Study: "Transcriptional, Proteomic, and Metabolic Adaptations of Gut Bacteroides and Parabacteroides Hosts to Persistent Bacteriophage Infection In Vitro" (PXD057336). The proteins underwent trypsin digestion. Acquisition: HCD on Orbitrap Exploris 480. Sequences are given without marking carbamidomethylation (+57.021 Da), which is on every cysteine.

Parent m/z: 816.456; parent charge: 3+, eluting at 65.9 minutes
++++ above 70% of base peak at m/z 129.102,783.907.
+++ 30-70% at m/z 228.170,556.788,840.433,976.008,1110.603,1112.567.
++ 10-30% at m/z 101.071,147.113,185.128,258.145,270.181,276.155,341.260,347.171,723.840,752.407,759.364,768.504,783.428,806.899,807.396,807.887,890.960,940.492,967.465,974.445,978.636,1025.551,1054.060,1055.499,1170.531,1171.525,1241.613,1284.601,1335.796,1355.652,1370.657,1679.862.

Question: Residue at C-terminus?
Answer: It is lysine (K).

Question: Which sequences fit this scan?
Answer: VKLGVAVTPLVEEPGDTQRPVDK (0.99)

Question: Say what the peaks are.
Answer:
101.071 immonium Q
129.102 y1-H2O
147.113 y1
228.170 b2
270.181 int(LGV)
341.260 b3
556.788 y10^2+
768.504 b8
783.428 y22^3+
840.433 y15^2+
890.960 y16^2+
940.492 y17^2+
976.008 y18^2+
978.636 b10
1025.551 y19^2+
1054.060 y20^2+
1110.603 y21^2+
1112.567 y10
1241.613 y11
1335.796 b13
1370.657 y12
1679.862 y15